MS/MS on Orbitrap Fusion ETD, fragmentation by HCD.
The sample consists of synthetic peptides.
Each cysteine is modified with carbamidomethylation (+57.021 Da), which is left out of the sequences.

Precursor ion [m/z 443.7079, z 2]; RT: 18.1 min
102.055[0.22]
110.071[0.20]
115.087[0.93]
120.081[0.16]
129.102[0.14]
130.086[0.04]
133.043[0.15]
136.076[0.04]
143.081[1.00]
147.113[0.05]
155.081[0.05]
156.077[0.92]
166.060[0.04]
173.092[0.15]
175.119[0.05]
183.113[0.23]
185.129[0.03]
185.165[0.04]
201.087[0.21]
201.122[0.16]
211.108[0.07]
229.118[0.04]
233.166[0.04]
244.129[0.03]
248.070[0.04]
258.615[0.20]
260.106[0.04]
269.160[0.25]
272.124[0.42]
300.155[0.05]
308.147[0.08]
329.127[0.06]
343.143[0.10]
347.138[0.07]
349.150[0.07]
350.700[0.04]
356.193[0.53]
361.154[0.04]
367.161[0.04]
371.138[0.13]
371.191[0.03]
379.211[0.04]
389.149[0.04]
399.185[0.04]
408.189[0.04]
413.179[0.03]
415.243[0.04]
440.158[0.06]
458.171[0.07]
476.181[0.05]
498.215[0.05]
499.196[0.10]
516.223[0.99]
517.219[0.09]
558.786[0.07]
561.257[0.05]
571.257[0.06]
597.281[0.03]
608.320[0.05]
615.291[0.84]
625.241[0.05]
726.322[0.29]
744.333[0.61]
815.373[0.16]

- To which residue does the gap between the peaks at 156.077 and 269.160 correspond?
  A residue mass of 113.084, that of leucine or isoleucine (L/I), matches the observed gap of 113.083.

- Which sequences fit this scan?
  AAEVCSLH
Match confidence: 99%
Runners-up: none found

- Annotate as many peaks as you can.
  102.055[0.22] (Imm-E)
110.071[0.20] (Imm-H)
115.087[0.93] (a2+)
120.081[0.16] (none)
129.102[0.14] (none)
130.086[0.04] (none)
133.043[0.15] (Imm-C(cam))
136.076[0.04] (none)
143.081[1.00] (b2+)
147.113[0.05] (none)
155.081[0.05] (none)
156.077[0.92] (y1+)
166.060[0.04] (none)
173.092[0.15] (internal AE-CO)
175.119[0.05] (none)
183.113[0.23] (internal SL-H2O)
185.129[0.03] (none)
185.165[0.04] (none)
201.087[0.21] (internal AE)
201.122[0.16] (internal SL)
211.108[0.07] (internal EV-H2O)
229.118[0.04] (internal EV)
233.166[0.04] (none)
244.129[0.03] (a3+)
248.070[0.04] (internal CS)
258.615[0.20] (y4++)
260.106[0.04] (internal VC)
269.160[0.25] (y2+)
272.124[0.42] (b3+)
300.155[0.05] (internal AEV)
308.147[0.08] (y5++)
329.127[0.06] (internal VCS-H2O)
343.143[0.10] (internal CSL-H2O)
347.138[0.07] (internal VCS)
349.150[0.07] (none)
350.700[0.04] (none)
356.193[0.53] (y3+)
361.154[0.04] (internal CSL)
367.161[0.04] (none)
371.138[0.13] (internal EVC-H2O)
371.191[0.03] (b4+)
379.211[0.04] (none)
389.149[0.04] (internal EVC)
399.185[0.04] (y7-H2O++)
408.189[0.04] (y7++)
413.179[0.03] (none)
415.243[0.04] (none)
440.158[0.06] (none)
458.171[0.07] (none)
476.181[0.05] (internal EVCS)
498.215[0.05] (y4-H2O+)
499.196[0.10] (none)
516.223[0.99] (y4+)
517.219[0.09] (y4+ isotope)
558.786[0.07] (none)
561.257[0.05] (none)
571.257[0.06] (none)
597.281[0.03] (y5-H2O+)
608.320[0.05] (none)
615.291[0.84] (y5+)
625.241[0.05] (none)
726.322[0.29] (y6-H2O+)
744.333[0.61] (y6+)
815.373[0.16] (y7+)